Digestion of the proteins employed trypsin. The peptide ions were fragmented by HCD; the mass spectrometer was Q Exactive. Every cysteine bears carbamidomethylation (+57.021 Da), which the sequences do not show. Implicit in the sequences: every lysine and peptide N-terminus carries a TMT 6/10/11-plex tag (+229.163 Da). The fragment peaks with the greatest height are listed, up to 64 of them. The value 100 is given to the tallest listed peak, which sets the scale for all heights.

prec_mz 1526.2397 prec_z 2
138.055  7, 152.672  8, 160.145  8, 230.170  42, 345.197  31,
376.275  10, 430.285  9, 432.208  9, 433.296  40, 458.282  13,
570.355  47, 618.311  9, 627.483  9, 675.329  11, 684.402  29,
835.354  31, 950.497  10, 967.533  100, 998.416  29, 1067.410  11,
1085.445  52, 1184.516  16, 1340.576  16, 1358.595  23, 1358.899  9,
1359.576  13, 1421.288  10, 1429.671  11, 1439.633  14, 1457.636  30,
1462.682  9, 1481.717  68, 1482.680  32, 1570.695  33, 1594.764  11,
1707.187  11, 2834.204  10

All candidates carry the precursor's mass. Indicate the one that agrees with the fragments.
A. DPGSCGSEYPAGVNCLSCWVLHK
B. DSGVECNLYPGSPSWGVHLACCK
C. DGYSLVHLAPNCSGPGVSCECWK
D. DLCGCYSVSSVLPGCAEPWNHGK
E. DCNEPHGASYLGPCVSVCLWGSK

Candidate D: DLCGCYSVSSVLPGCAEPWNHGK. Counting the matched b and y ions gives 2 for A, 2 for B, 2 for C, 16 for D and 2 for E.

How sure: 0.90
Fragment assignments:
376.275 → y1
433.296 → y2
570.355 → y3
684.402 → y4
967.533 → y6
1481.717 → y11
345.197 → b1
458.282 → b2
618.311 → b3
675.329 → b4
835.354 → b5
998.416 → b6
1085.445 → b7
1184.516 → b8
1358.595 → b10
1457.636 → b11
950.497 → y6-NH3
1340.576 → b10-H2O
1439.633 → b11-H2O
430.285 → a2
1429.671 → a11
230.170 → tag ion